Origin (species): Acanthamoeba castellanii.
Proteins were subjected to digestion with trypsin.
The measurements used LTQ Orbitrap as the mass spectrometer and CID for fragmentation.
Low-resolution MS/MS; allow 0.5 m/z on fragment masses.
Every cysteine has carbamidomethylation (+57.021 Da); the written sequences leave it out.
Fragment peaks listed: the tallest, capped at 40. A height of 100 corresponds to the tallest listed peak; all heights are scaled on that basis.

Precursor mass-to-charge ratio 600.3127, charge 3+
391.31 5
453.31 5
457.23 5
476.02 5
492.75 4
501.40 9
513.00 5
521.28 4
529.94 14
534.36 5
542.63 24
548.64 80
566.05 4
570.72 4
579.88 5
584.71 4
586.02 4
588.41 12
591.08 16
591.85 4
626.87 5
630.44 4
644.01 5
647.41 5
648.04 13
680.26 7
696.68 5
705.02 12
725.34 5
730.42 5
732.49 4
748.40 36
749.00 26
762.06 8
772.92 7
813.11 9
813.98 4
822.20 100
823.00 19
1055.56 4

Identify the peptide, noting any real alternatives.
GVFSDIIVHTPSQGWR [0.99]

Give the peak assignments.
730.42 y(6) | 534.36 y(9)++ +VHT | 591.08 y(10)++ +I | 647.41 y(11)++ +I | 705.02 y(12)++ +D | 748.40 y(13)++ +S | 822.20 y(14)++ +F | 548.64 y(14)+++ | 391.31 b(4) | 732.49 b(7) +DII | 813.11 b(15)++ or y(14)-H2O++

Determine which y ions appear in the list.
y6, y9, y10, y11, y12, y13 and y14.

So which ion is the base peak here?
Ion: y(14)++. m/z: 822.20. Corresponds to the last 14 residues (FSDIIVHTPSQGWR), charge 2+.